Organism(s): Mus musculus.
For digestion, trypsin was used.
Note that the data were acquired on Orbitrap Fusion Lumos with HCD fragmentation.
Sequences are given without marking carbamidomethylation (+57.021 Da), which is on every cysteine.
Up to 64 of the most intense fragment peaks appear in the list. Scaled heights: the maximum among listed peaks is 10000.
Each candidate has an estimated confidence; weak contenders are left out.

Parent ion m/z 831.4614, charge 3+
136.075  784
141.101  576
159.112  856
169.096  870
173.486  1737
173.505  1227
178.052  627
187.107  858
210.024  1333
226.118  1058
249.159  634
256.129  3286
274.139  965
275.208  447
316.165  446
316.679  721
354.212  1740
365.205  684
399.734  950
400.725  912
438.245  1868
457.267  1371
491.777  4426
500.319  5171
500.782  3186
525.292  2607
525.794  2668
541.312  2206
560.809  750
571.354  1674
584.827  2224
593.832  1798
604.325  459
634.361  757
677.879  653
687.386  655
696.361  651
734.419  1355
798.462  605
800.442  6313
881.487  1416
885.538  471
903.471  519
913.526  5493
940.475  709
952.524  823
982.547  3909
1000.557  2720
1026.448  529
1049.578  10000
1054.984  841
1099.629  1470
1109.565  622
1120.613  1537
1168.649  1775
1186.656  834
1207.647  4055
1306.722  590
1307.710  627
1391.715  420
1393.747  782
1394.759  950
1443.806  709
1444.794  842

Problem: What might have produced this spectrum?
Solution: [Acetyl]-AAPRPPPAISVSVSAPAFYAPQKK [very high, 99%]

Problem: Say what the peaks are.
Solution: {"immonium Y": 136.075, "internal-AP-CO": 141.101, "internal-SV-CO": 159.112, "internal-AP": 169.096, "internal-SV": 187.107, "internal-PQ": 226.118, "internal-SAP": 256.129, "internal-SVS": 274.139, "y2": 275.208, "internal-PAF": 316.165, "b6 2+": 316.679, "internal-PQK": 354.212, "b7 2+": 365.205, "b8 2+": 400.725, "b4": 438.245, "b9 2+": 457.267, "b10-H2O 2+": 491.777, "y4": 500.319, "b10 2+": 500.782, "y9 2+": 525.292, "y9 2+ 13C": 525.794, "b11-H2O 2+": 541.312, "y10 2+": 560.809, "y5": 571.354, "b12-H2O 2+": 584.827, "b12 2+": 593.832, "y11 2+": 604.325, "b13-H2O 2+": 634.361, "b14-H2O 2+": 677.879, "y6": 734.419, "b8": 800.442, "y7": 881.487, "b9": 913.526, "y8": 952.524, "b10-H2O": 982.547, "b10": 1000.557, "y9": 1049.578, "b11": 1099.629, "y10": 1120.613, "b12-H2O": 1168.649, "b12": 1186.656, "y11": 1207.647, "y12": 1306.722, "y13": 1393.747, "y13 13C": 1394.759, "b15": 1443.806}

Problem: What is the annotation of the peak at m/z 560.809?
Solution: m/z 560.809 is y10 2+: the last 10 residues (APAFYAPQKK), charge 2+.

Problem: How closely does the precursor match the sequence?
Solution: The theoretical value, m/z 831.4602, yields a relative error of +1.5 ppm.

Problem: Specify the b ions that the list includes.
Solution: b4, b6, b7, b8, b9, b10, b11, b12 and b15.